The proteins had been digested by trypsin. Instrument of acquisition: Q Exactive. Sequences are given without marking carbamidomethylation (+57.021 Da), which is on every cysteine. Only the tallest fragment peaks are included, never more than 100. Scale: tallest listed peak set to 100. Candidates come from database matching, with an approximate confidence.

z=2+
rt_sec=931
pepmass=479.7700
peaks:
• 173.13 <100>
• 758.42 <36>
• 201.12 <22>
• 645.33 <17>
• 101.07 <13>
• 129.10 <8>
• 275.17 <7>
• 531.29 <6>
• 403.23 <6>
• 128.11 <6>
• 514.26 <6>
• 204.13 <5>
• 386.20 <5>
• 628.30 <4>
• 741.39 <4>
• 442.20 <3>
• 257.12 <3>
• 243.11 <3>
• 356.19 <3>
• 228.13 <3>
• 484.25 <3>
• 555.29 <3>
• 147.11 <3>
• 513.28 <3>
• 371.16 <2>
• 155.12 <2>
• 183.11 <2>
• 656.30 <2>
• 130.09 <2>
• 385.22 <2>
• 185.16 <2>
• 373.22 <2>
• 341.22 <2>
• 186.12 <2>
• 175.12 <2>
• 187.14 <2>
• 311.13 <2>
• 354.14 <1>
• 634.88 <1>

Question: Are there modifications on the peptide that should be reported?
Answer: The answer is no.

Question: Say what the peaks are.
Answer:
- 147.11: y1
- 204.13: y2
- 275.17: y3
- 403.23: y4
- 531.29: y5
- 645.33: y6
- 758.42: y7
- 201.12: b2
- 129.10: y1-H2O
- 130.09: y1-NH3
- 186.12: y2-H2O
- 385.22: y4-H2O
- 386.20: y4-NH3
- 514.26: y5-NH3
- 628.30: y6-NH3
- 741.39: y7-NH3
- 183.11: b2-H2O
- 173.13: a2
- 228.13: internal-LN
- 243.11: internal-NQ
- 257.12: internal-QQ
- 356.19: internal-LNQ
- 371.16: internal-NQQ
- 442.20: internal-NQQA
- 484.25: internal-LNQQ
- 101.07: imm. Q

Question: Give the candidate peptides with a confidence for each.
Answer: TVLNQQAGK - confident, 99%

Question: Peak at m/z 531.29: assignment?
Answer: The ion y5 gives the peak at m/z 531.29; it corresponds to the last 5 residues (QQAGK), charge 1+.

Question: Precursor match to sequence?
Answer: From the calculated m/z, 479.7694, an error of +1.1 ppm follows.